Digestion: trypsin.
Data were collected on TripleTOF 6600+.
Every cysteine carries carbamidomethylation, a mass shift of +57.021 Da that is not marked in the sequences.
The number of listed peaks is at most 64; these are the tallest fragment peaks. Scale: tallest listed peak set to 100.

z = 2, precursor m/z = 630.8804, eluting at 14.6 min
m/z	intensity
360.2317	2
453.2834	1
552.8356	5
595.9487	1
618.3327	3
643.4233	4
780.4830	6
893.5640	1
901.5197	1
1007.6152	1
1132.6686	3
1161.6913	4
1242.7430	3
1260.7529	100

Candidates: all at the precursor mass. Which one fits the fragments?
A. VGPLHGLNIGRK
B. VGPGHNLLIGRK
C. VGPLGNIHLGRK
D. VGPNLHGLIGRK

(D)

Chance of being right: 0.99
Explained peaks: 1260.7529 -> parent | 780.4830 -> y(7) | 552.8356 -> y(10)++ | 643.4233 -> y(6) | 1161.6913 -> y(11) | 618.3327 -> b(6) | 360.2317 -> y(3) | 901.5197 -> b(9) | 1007.6152 -> y(9) | 893.5640 -> y(8)